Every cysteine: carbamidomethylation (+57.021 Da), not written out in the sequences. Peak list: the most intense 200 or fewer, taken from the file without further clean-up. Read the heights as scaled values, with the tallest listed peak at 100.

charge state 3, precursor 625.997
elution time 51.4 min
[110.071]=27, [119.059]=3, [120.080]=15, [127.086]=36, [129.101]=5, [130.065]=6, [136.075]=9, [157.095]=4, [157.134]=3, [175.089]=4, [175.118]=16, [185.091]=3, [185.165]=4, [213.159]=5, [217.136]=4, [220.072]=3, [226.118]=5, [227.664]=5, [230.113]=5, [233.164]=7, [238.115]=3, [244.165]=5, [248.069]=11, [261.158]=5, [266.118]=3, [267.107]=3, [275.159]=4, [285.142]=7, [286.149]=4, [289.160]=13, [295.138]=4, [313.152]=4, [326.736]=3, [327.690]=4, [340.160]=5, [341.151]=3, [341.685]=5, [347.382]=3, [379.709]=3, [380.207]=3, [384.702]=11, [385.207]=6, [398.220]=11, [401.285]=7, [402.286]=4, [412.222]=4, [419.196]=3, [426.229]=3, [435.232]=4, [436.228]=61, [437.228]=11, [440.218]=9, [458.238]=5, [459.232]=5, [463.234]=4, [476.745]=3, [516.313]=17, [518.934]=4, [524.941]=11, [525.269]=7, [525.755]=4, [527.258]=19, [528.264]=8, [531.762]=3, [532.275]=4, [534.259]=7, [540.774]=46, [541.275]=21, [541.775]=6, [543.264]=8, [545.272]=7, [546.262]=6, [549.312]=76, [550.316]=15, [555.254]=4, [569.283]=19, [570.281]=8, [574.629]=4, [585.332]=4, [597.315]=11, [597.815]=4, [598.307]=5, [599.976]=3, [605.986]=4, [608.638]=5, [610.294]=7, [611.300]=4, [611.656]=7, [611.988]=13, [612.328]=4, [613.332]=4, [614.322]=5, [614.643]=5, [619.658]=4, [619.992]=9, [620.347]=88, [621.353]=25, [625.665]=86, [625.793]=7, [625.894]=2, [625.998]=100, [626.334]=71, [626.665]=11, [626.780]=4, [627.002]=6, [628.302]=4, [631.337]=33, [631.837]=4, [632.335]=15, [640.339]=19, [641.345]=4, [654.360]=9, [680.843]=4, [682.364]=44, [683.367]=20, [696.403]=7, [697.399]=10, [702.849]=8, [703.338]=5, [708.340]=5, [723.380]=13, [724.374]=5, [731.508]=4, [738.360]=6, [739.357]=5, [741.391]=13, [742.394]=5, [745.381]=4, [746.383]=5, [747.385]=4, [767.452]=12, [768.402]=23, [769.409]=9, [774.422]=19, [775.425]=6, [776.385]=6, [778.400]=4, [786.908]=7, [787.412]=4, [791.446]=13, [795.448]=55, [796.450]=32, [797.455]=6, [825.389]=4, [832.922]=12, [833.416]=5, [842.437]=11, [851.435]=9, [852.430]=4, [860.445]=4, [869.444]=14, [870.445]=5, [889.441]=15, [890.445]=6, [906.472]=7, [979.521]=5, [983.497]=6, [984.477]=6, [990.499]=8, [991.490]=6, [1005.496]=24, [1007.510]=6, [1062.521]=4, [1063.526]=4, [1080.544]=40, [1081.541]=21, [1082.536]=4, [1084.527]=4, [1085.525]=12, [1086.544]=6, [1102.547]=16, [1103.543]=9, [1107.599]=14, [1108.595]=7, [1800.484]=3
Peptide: IFHELTQTDK(carb)ALFNR, probability 90%
Modified residues: carbamylation on K10
Formula: C84H130N24O25
Intensity explained: 31%
Bond coverage: 13 of 14
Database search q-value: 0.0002
Labelled peaks:
m/z 110.071: H immonium
m/z 120.080: F immonium
m/z 175.118: y1
m/z 230.113: int. TQ
m/z 233.164: a2
m/z 261.158: b2
m/z 267.107: int. HE
m/z 275.159: y4(2+)
m/z 289.160: y2
m/z 398.220: b3
m/z 419.196: y3-17
m/z 435.232: b7(2+)
m/z 436.228: y3
m/z 437.228: y3+i
m/z 476.745: b8-18(2+)
m/z 527.258: b4
m/z 528.264: b4+i
m/z 534.259: b9-18(2+)
m/z 543.264: b9(2+)
m/z 549.312: y4
m/z 550.316: y4+i
m/z 619.992: p-18(3+)
m/z 620.347: y5
m/z 621.353: y5+i
m/z 640.339: b5
m/z 641.345: b5+i
m/z 723.380: b6-18
m/z 741.391: b6
m/z 742.394: b6+i
m/z 774.422: y6-17
m/z 775.425: y6-17+i
m/z 791.446: y6
m/z 851.435: b14(2+)
m/z 869.444: b7
m/z 870.445: b7+i
m/z 889.441: y7-17
m/z 890.445: y7-17+i
m/z 906.472: y7
m/z 990.499: y8-17
m/z 1007.510: y8
m/z 1085.525: b9

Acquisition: Sample from Homo sapiens. Sample details: material: colon biopsy tissue; clinical group: severe ulcerative colitis; treatment: none (no infliximab history). Proteins were digested with trypsin. Instrument: Orbitrap Exploris 480, HCD.